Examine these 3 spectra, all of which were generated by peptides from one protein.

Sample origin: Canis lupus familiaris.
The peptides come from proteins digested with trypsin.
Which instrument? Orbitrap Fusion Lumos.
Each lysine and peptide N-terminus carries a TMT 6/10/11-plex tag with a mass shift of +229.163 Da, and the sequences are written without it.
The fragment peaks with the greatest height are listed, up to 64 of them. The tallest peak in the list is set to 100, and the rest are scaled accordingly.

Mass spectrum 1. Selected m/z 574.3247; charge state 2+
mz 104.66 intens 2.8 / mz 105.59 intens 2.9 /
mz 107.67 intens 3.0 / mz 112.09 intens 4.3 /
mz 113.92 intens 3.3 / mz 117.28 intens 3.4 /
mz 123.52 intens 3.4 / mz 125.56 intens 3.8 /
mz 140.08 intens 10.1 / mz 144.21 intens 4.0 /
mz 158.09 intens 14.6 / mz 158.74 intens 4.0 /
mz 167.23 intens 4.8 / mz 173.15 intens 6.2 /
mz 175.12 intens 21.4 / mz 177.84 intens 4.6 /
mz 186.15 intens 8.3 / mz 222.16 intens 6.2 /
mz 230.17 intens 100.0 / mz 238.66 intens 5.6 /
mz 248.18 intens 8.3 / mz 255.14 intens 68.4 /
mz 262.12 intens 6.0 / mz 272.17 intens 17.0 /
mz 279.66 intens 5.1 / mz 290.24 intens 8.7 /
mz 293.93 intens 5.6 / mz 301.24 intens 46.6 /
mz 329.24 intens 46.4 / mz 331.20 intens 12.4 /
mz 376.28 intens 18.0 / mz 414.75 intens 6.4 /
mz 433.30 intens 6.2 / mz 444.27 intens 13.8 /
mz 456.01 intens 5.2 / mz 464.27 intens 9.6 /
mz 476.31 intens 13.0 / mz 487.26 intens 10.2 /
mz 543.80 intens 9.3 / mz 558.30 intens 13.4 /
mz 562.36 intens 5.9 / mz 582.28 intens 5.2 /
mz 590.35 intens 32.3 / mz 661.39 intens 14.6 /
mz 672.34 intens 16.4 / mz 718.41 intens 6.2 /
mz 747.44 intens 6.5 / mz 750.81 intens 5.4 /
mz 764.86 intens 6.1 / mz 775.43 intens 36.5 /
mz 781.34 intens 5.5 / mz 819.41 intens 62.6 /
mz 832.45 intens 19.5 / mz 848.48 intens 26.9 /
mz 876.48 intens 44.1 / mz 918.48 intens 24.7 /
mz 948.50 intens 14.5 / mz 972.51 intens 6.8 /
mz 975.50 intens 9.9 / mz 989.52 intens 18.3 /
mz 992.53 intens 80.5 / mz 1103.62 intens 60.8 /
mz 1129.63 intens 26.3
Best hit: VFNAGGTPR
Match confidence: secure
Ions assigned: 175.12 -> y1 | 272.17 -> y2 | 487.26 -> y5 | 558.30 -> y6 | 672.34 -> y7 | 819.41 -> y8 | 329.24 -> b1 | 476.31 -> b2 | 590.35 -> b3 | 661.39 -> b4 | 718.41 -> b5 | 775.43 -> b6 | 876.48 -> b7 | 158.09 -> y1-NH3 | 255.14 -> y2-NH3 | 301.24 -> a1 | 562.36 -> a3 | 747.44 -> a6 | 848.48 -> a7 | 262.12 -> int. FN | 112.09 -> R-NH3 immonium | 230.17 -> tag ion

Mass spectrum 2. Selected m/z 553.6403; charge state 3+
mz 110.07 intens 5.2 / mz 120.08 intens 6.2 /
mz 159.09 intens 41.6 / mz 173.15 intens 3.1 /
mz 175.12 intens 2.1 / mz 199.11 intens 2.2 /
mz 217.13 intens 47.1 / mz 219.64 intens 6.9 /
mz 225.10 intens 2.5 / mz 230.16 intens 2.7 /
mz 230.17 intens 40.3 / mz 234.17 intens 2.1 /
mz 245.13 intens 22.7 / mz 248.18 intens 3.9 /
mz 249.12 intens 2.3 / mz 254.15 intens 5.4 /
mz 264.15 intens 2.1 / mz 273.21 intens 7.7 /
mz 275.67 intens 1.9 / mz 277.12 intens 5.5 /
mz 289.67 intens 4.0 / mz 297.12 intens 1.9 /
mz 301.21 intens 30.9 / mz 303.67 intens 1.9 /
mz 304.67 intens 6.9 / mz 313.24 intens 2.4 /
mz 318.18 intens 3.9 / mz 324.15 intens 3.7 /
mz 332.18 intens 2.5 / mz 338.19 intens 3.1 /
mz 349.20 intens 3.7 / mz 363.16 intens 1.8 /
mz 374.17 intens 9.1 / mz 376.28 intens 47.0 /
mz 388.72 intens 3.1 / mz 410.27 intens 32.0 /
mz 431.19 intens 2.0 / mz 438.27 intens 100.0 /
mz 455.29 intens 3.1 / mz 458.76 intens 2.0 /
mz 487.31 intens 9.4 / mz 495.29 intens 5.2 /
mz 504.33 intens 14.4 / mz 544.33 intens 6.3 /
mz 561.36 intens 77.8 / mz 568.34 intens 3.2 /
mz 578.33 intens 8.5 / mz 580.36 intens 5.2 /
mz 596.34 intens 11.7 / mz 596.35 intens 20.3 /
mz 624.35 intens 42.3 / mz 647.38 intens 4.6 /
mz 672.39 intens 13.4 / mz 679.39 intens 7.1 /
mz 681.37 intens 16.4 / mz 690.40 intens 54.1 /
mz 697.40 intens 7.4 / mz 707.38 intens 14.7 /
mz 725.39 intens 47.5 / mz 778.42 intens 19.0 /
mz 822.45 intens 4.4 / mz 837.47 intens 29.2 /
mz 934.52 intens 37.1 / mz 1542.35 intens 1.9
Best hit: AHWTPFEGQK
Match confidence: secure
Ions assigned: 376.28 -> y1 | 504.33 -> y2 | 561.36 -> y3 | 690.40 -> y4 | 837.47 -> y5 | 934.52 -> y6 | 301.21 -> b1 | 438.27 -> b2 | 219.64 -> b2²⁺ | 624.35 -> b3 | 725.39 -> b4 | 822.45 -> b5 | 487.31 -> y2-NH3 | 544.33 -> y3-NH3 | 672.39 -> y4-H2O | 458.76 -> y6-H2O²⁺ | 303.67 -> b3-H2O²⁺ | 707.38 -> b4-H2O | 273.21 -> a1 | 410.27 -> a2 | 596.35 -> a3 | 697.40 -> a4 | 199.11 -> int. TP | 217.13 -> int. PF-CO | 245.13 -> int. PF | 249.12 -> int. FE-CO | 277.12 -> int. FE | 324.15 -> int. HW | 374.17 -> int. PFE | 431.19 -> int. PFEG | 110.07 -> H immonium | 120.08 -> F immonium | 159.09 -> W immonium | 230.17 -> tag ion

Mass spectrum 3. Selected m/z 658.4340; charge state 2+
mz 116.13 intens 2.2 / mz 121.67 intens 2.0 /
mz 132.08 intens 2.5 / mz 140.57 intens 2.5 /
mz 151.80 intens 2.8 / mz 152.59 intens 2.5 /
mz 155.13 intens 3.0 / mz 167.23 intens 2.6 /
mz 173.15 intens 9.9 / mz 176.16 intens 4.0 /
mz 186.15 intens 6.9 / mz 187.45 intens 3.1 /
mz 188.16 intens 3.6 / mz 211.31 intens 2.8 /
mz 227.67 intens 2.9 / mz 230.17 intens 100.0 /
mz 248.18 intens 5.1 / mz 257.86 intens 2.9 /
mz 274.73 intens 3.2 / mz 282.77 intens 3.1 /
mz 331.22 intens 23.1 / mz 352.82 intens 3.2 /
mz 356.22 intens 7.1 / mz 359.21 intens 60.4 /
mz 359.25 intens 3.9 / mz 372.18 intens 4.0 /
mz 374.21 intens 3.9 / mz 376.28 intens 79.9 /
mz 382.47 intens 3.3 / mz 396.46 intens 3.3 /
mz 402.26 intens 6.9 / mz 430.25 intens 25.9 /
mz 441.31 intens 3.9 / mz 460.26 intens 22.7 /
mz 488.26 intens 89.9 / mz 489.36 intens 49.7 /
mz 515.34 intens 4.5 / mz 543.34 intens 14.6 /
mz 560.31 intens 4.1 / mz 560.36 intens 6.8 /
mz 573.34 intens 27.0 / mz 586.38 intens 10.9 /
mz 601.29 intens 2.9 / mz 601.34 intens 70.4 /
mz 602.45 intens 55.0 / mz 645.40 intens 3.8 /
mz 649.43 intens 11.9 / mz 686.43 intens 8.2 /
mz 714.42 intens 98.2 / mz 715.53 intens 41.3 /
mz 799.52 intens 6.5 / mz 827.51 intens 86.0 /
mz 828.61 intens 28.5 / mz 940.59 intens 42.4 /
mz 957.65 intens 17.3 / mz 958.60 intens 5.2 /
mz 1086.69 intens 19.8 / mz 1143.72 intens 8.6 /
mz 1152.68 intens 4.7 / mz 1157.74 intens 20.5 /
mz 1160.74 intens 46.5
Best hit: EEILLIK
Match confidence: secure
Ions assigned: 376.28 -> y1 | 489.36 -> y2 | 602.45 -> y3 | 715.53 -> y4 | 828.61 -> y5 | 957.65 -> y6 | 359.21 -> b1 | 488.26 -> b2 | 601.34 -> b3 | 714.42 -> b4 | 827.51 -> b5 | 940.59 -> b6 | 359.25 -> y1-NH3 | 331.22 -> a1 | 460.26 -> a2 | 573.34 -> a3 | 686.43 -> a4 | 799.52 -> a5 | 649.43 -> p-H2O²⁺ | 356.22 -> int. EIL | 230.17 -> tag ion

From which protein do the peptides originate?
Multifunctional protein CAD (CAD, A0A8C0MFG4).